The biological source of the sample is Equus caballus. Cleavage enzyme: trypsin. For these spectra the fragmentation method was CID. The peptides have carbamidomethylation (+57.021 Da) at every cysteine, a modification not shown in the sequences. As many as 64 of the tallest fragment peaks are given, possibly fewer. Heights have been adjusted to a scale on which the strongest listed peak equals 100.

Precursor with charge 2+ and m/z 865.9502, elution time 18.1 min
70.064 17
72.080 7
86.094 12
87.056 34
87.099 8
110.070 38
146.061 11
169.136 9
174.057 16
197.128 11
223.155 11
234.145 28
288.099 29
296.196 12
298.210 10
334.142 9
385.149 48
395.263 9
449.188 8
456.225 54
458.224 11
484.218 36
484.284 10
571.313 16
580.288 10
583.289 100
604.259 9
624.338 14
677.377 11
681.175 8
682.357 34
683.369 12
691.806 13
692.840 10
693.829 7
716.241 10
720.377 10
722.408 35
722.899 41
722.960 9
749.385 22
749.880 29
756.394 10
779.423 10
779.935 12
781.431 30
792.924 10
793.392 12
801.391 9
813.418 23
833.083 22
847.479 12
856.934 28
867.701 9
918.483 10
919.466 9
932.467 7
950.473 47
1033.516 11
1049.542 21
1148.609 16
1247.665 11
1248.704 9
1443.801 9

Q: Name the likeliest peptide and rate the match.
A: [+42.0106]-MNPVVVVHGGGASHISK (99%)

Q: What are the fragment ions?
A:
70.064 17 Imm-P
72.080 7 Imm-V
86.094 12 Imm-L/I
87.056 34 Imm-N
87.099 8 unknown
110.070 38 Imm-H
146.061 11 a1
169.136 9 unknown
174.057 16 b1
197.128 11 int(PV)
223.155 11 unknown
234.145 28 y2
288.099 29 b2
296.196 12 int(PVV)
298.210 10 int(VVV)
334.142 9 unknown
385.149 48 b3
395.263 9 int(PVVV)
449.188 8 unknown
456.225 54 a4
458.224 11 unknown
484.218 36 b4
484.284 10 y4
571.313 16 y5
580.288 10 unknown
583.289 100 b5
604.259 9 unknown
624.338 14 y13++
677.377 11 unknown
681.175 8 unknown
682.357 34 b6
683.369 12 unknown
691.806 13 unknown
692.840 10 b14++
693.829 7 unknown
716.241 10 unknown
720.377 10 unknown
722.408 35 y15++
722.899 41 unknown
722.960 9 unknown
749.385 22 b15++
749.880 29 b15++ iso1
756.394 10 y8
779.423 10 y16++
779.935 12 unknown
781.431 30 b7
792.924 10 unknown
793.392 12 unknown
801.391 9 unknown
813.418 23 y9
833.083 22 unknown
847.479 12 unknown
856.934 28 precursor-H2O++
867.701 9 unknown
918.483 10 b8
919.466 9 unknown
932.467 7 y10-H2O
950.473 47 y10
1033.516 11 unknown
1049.542 21 y11
1148.609 16 y12
1247.665 11 y13
1248.704 9 unknown
1443.801 9 y15

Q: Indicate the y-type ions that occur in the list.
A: y2, y4, y5, y8, y9, y10, y11, y12, y13, y15 and y16.

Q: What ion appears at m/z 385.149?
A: Ion: b3. m/z: 385.149. Corresponds to the first 3 residues (MNP), charge 1+.

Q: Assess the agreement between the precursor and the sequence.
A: Error in ppm: -4.3 (calculated m/z 865.9540).

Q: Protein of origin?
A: Isoaspartyl peptidase/L-asparaginase (LOC100146450, A0A9L0SR30), residues 1 to 17; number of other genes with the same peptide: 1.